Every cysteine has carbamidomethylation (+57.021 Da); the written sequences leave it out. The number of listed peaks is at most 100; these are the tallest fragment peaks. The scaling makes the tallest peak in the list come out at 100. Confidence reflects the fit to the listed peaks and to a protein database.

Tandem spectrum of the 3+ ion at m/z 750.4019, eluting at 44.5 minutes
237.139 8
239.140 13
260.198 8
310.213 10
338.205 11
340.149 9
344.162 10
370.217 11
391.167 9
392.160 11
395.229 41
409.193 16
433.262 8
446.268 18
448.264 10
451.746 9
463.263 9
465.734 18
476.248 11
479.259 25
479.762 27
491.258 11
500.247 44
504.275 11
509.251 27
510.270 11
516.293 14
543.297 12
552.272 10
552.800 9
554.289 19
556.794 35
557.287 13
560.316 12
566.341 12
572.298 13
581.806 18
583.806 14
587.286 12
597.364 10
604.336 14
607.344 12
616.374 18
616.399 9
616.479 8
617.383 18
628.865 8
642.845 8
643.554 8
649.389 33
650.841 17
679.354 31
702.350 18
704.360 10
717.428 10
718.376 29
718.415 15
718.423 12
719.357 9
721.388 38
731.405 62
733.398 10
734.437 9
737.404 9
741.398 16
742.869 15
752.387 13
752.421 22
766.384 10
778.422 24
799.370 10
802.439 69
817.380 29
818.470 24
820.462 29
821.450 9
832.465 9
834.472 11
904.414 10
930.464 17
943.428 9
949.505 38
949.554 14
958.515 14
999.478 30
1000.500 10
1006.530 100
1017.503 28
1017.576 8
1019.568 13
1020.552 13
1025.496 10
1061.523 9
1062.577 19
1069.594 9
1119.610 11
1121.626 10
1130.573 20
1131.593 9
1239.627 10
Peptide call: GYRVPEDISIIGFADGILASR
Est. probability: 0.99
Chemical formula: C101H161N27O31
Calculated monoisotopic mass: 2248.1852 Da
Intensity explained: 39%
Fragment ions:
| m/z | ion |
|---|---|
| 409.19 | b7++ |
| 446.27 | y4 |
| 465.73 | b8++ |
| 500.25 | b9-H2O++ |
| 509.25 | b9++ |
| 516.29 | internal YRVP |
| 556.79 | b10-H2O++ |
| 557.29 | b10-NH3++ |
| 560.32 | y11++ |
| 616.37 | y6 |
| 650.84 | b12++ |
| 702.35 | b6 |
| 731.41 | y7 |
| 799.37 | b7-H2O |
| 802.44 | y8 |
| 817.38 | b7 |
| 930.46 | b8 |
| 949.51 | y9 |
| 999.48 | b9-H2O |
| 1006.53 | y10 |
| 1017.50 | b9 |
| 1119.61 | y11 |
| 1130.57 | b10 |

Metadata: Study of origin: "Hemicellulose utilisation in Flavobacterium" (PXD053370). Species: Flavobacterium sp. F52. Recorded for this sample: strain: DSM2064 (UW101); material: whole cells; medium: minimal A medium with glucose. Digested with trypsin. Spectrometer: Orbitrap Fusion.